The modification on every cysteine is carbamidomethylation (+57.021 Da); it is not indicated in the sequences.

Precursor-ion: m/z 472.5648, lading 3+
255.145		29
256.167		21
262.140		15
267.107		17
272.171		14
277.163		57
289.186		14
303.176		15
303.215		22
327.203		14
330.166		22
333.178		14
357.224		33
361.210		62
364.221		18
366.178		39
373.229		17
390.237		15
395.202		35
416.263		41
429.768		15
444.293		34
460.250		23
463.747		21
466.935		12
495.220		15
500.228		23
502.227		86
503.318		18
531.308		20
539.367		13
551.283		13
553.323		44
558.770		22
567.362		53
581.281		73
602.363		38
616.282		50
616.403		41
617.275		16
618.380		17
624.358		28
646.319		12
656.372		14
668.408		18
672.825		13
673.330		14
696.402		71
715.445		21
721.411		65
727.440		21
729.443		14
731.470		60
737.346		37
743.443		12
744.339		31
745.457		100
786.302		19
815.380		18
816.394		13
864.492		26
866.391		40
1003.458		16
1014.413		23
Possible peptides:
1. AIDIHEGEAFDAK (secure)
Modifications: none | Calculated monoisotopic mass: 1414.6729 Da | Bond coverage: 8 of 12
Assigned peaks:
255.145		29 unknown
256.167		21 unknown
262.140		15 unknown
267.107		17 unknown
272.171		14 unknown
277.163		57 unknown
289.186		14 unknown
303.176		15 unknown
303.215		22 unknown
327.203		14 unknown
330.166		22 unknown
333.178		14 y3
357.224		33 unknown
361.210		62 unknown
364.221		18 unknown
366.178		39 unknown
373.229		17 unknown
390.237		15 unknown
395.202		35 unknown
416.263		41 unknown
429.768		15 unknown
444.293		34 unknown
460.250		23 unknown
463.747		21 unknown
466.935		12 unknown
495.220		15 unknown
500.228		23 unknown
502.227		86 y9(2+)
503.318		18 unknown
531.308		20 unknown
539.367		13 unknown
551.283		13 y5
553.323		44 unknown
558.770		22 y10(2+)
567.362		53 unknown
581.281		73 unknown
602.363		38 unknown
616.282		50 y11(2+)
616.403		41 unknown
617.275		16 unknown
618.380		17 unknown
624.358		28 unknown
646.319		12 unknown
656.372		14 unknown
668.408		18 unknown
672.825		13 y12(2+)
673.330		14 y12(2+) iso1
696.402		71 unknown
715.445		21 unknown
721.411		65 unknown
727.440		21 unknown
729.443		14 unknown
731.470		60 unknown
737.346		37 y7
743.443		12 unknown
744.339		31 unknown
745.457		100 unknown
786.302		19 unknown
815.380		18 unknown
816.394		13 unknown
864.492		26 unknown
866.391		40 y8
1003.458		16 y9
1014.413		23 unknown
Likely interfering peptide: SRLPLEPAHIQR (3+), giving 303.18 (y2) | 357.22 (b3) | 416.26 (y3) | 553.32 (y4) | 567.36 (b5) | 624.36 (y5) | 696.40 (b6) | 721.41 (y6) | 864.49 (b8)

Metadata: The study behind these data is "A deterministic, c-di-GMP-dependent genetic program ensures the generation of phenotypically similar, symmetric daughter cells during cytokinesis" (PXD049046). The material is from Myxococcus xanthus. Sample details: material: cells; treatment: biotin 100 µM and cephalexin 35 µg/ml; time: 4 h; medium: 1% CTT liquid medium; extract: streptavidin enrichment of biotinylated proteins, on-bead tryptic digest. The digest was prepared with trypsin. Spectra from Orbitrap Exploris 480, fragmentation method HCD.